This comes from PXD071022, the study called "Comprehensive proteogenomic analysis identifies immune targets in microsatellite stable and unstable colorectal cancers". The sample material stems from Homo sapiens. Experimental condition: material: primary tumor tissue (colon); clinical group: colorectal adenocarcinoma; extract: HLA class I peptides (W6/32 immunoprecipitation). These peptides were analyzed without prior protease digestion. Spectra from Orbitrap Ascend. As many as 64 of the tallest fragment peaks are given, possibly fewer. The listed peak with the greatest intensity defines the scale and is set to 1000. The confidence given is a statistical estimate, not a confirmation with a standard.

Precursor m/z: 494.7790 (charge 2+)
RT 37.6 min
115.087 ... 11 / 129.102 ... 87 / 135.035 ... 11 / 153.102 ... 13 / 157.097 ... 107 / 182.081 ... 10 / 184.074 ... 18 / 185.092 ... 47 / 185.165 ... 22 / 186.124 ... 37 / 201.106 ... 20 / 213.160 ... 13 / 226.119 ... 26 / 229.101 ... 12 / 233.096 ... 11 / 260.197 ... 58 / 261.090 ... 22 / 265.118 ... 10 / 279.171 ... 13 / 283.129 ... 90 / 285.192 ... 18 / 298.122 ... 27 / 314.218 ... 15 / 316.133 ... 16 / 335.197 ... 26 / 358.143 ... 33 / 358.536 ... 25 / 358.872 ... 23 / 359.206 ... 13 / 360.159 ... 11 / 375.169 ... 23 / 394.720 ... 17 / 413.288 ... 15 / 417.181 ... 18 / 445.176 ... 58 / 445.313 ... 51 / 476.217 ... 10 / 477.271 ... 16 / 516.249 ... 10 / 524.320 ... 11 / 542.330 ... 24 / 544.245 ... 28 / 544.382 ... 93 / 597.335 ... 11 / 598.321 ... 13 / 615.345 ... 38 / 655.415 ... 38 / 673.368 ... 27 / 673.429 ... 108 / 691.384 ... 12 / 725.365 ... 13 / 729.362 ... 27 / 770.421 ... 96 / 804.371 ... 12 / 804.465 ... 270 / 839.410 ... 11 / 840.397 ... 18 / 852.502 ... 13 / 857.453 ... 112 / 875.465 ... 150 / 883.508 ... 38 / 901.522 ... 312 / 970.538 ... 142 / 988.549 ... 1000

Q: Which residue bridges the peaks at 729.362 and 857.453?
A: A gap of 128.091 fits lysine (K), residue mass 128.095.

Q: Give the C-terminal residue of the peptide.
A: Leucine or isoleucine, symbol L/I.

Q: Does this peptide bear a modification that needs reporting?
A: No reportable modification.

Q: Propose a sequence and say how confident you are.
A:
#1 SPMEVGKKL, probability 99%

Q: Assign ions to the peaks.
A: 157.097 -> a2 | 185.092 -> b2 | 260.197 -> y2 | 285.192 -> internal VGK | 298.122 -> b3-H2O | 314.218 -> internal GKK | 316.133 -> b3 | 358.143 -> internal PME | 360.159 -> internal MEV | 413.288 -> internal VGKK | 417.181 -> a4 | 445.176 -> b4 | 445.313 -> y4 | 516.249 -> a5 | 544.245 -> b5 | 544.382 -> y5 | 655.415 -> y6-H2O | 673.429 -> y6 | 729.362 -> b7 | 804.465 -> y7 | 857.453 -> b8 | 883.508 -> y8-H2O | 901.522 -> y8 | 988.549 -> p

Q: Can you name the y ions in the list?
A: y2, y4, y5, y6, y7 and y8.

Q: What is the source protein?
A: Rap guanine nucleotide exchange factor 2 (RAPGEF2, Q9Y4G8), residues 308 to 316.